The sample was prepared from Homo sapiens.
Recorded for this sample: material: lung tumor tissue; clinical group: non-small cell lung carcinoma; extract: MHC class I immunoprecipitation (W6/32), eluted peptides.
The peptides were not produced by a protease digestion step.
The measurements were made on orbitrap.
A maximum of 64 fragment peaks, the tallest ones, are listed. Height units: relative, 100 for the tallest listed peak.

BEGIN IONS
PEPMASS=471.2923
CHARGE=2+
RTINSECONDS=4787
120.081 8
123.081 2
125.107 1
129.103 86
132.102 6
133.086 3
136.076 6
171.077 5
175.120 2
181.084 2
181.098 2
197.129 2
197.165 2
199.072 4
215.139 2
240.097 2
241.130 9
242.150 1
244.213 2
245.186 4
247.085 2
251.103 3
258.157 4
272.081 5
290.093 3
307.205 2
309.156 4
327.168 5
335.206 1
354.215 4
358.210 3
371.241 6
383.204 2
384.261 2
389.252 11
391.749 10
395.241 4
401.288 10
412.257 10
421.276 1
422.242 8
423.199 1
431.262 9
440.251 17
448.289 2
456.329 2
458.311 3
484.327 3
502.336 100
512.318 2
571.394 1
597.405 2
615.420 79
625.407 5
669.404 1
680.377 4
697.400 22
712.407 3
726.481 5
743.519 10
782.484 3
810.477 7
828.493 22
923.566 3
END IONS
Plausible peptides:
  [-17.0265]-QSKITRLI - high
Molecular formula: C42H76N12O12 | Error: -0.6 ppm | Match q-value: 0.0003 | Species: Homo sapiens | Residues the ladder does not order: Q1-S2
Marked peaks:
- y1, 132.102
- a2, 171.077
- internal IT-18, 197.129
- b2, 199.072
- internal IT, 215.139
- y2, 245.186
- internal TR, 258.157
- b3-18, 309.156
- b3, 327.168
- internal ITR, 371.241
- y3-17, 384.261
- y3, 401.288
- a4, 412.257
- b4-18, 422.242
- b4, 440.251
- y4-18, 484.327
- y4, 502.336
- y5-18, 597.405
- y5, 615.420
- a6, 669.404
- b6-17, 680.377
- b6, 697.400
- y6, 743.519